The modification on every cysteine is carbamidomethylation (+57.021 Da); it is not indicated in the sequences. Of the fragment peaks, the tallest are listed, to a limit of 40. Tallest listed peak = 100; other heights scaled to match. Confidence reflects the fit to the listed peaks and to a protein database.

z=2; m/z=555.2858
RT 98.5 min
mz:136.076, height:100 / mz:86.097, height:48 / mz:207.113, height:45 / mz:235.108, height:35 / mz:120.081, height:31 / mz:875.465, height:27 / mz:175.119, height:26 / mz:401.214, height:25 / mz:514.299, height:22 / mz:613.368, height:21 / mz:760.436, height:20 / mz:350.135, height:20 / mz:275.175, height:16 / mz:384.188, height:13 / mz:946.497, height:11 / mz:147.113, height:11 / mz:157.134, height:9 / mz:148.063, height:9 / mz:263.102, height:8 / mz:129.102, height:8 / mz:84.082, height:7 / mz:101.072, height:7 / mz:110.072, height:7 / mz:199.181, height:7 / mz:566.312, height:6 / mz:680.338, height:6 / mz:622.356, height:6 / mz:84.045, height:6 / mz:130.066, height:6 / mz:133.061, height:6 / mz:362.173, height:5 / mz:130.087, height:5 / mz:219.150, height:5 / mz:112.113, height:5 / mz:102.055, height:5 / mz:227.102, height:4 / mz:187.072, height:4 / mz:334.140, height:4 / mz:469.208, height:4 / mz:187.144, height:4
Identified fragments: 175.12 y1 +R | 401.21 y3 +PE | 514.30 y4 +I | 613.37 y5 +V | 760.44 y6 +F | 875.47 y7 +D | 946.50 y8 +A | 235.11 b2 +YA | 350.14 b3 +D | 384.19 y3-17 | 207.11 a2 | 187.07 AD internal | 227.10 PE internal | 263.10 DF internal | 334.14 ADF internal | 362.17 DFV internal | 84.05 imm E-18 | 86.10 imm L/I | 102.06 imm E | 120.08 imm F | 136.08 imm Y
Sequence: YADFVIPER (prob. 99%)
Elemental formula: C52H76N12O15 | Mass error: +1.6 ppm | Matched intensity: 78% | Cleavages seen: 7 of 8 | Taxon: Caenorhabditis elegans | Measured neutral mass: 1108.557 Da | Stretches of unproven order: P7-E8

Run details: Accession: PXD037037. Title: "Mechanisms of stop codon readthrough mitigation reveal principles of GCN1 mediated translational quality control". Organisms in this study: Caenorhabditis elegans and Homo sapiens. The sample was digested using trypsin. Instrument and fragmentation method: Q Exactive HF, HCD.